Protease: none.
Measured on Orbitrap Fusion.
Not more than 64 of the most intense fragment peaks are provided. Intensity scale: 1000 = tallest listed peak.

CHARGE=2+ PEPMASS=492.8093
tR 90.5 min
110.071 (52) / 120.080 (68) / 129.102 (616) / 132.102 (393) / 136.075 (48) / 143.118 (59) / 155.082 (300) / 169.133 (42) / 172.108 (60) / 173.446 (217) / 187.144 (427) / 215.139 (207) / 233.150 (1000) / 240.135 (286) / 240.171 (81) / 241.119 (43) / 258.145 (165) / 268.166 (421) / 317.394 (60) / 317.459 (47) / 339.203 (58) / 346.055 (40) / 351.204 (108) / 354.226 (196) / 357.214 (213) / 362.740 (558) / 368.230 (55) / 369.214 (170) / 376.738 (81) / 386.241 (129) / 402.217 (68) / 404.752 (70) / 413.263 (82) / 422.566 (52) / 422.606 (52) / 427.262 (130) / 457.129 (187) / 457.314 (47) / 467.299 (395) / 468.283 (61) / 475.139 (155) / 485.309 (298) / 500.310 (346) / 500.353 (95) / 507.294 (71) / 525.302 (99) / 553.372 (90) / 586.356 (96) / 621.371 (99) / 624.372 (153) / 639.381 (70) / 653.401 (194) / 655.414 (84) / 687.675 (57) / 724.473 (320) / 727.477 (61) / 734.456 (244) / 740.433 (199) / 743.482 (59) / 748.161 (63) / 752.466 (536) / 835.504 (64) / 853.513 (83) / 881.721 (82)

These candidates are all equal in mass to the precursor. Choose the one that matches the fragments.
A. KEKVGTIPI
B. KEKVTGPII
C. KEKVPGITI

Candidate C: KEKVPGITI.

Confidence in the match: 99%
Peaks accounted for: {"y2": 233.150, "b7": 752.466, "internal PGI": 268.166, "b4-H2O": 467.299, "y1": 132.102, "y5": 500.310, "a7": 724.473, "internal PG": 155.082, "b4": 485.309, "b2-H2O": 240.135, "b7-H2O": 734.456, "internal EKV": 357.214, "y2-H2O": 215.139, "b3-NH3": 369.214, "b2": 258.145, "b8++": 427.262, "b3": 386.241, "b6-H2O": 621.371, "b8": 853.513, "b7++": 376.738, "b6": 639.381, "b8-H2O": 835.504, "y7": 727.477, "b4-NH3": 468.283, "internal EKV-H2O": 339.203, "b3-H2O": 368.230, "a4": 457.314, "b2-NH3": 241.119}